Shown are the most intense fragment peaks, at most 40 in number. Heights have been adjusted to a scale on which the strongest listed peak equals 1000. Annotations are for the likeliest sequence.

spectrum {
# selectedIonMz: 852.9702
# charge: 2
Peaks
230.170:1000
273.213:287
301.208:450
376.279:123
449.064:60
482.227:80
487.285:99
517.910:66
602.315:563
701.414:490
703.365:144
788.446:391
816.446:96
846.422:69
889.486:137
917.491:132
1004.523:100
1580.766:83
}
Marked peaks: 376.279 y1; 701.414 y4; 788.446 y5; 889.486 y6; 301.208 b1; 487.285 b2; 602.315 b3; 703.365 b4; 816.446 b5; 917.491 b6; 1004.523 b7; 273.213 a1; 230.170 tag ion
Candidate: (tmt)-AWDTLTSPNNK(tmt)
How sure: confident
Molecular formula: C70[13C]8H123N17[15N]2O23
Error: +0.6 ppm
Matched intensity: 92%
Backbone bonds with an ion: 8 of 10
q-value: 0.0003
Protein match: Serine/threonine-protein kinase LATS2 (LATS2, Q9NRM7)
Protein positions: 1021-1031
Precursor neutral mass: 1703.926 Da

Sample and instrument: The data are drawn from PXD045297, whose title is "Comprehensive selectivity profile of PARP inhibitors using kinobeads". The biological source of the sample is Homo sapiens. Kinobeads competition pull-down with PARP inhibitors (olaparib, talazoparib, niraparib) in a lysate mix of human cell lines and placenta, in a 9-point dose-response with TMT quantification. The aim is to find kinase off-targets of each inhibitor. Recorded for this sample: material: lysate mix of HEK293, K-562, HepG2 cells and placenta; method: kinobeads pull-down, TMT labelled. The digestion used trypsin.